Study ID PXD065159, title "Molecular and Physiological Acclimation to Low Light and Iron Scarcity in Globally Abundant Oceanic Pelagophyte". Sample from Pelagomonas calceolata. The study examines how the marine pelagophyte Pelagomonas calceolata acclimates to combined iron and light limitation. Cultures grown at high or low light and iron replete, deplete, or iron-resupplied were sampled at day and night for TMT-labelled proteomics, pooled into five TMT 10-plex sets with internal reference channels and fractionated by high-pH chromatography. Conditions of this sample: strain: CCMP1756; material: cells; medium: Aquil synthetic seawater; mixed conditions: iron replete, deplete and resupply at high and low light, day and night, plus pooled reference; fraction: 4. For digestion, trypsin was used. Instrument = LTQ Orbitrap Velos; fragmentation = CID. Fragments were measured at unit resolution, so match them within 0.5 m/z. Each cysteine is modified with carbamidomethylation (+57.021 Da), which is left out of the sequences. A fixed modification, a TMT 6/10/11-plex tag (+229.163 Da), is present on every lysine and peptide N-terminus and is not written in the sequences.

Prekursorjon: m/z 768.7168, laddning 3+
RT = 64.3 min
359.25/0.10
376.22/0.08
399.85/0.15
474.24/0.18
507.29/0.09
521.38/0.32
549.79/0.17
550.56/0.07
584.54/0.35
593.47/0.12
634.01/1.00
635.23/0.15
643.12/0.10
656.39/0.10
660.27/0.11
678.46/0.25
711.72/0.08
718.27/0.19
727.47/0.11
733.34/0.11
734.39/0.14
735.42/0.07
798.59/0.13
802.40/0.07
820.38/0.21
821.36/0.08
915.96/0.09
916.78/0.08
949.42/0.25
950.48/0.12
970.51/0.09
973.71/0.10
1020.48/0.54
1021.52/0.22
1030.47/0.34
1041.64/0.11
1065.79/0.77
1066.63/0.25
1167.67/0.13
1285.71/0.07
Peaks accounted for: 359.25 [y3] | 399.85 [b6++] | 474.24 [y4] | 521.38 [b9++] | 549.79 [b10++] | 584.54 [b11-H2O++] | 593.47 [b11++] | 634.01 [b12-H2O++] | 643.12 [b12++] | 656.39 [b4] | 660.27 [y6] | 678.46 [b13++] | 727.47 [b5] | 798.59 [b6] | 802.40 [y7-H2O] | 820.38 [y7] | 821.36 [y7 M+1] | 915.96 [b17++] | 949.42 [y8] | 950.48 [y8 M+1] | 970.51 [b8] | 973.71 [b18++] | 1020.48 [y9] | 1021.52 [y9 M+1] | 1030.47 [b19++] | 1041.64 [b9] | 1065.79 [b20++] | 1167.67 [b11-H2O]
Rank 1: ALLEAAGDAGSVAECDADLAR
Conf.: 99%
Mods: only the fixed ones
Mass error: +0.8 ppm
Matched intensity: 82%
Backbone bonds with an ion: 15 of 20
Source protein: Ubiquitin carboxyl-terminal hydrolase (PECAL_5P01850, A0A8J2SRA1)
Protein positions: 228-248
Taxon: Pelagomonas calceolata
Observed mass: 2303.129 Da
Order taken from the database: A1-E4, G7-D8, D16-A17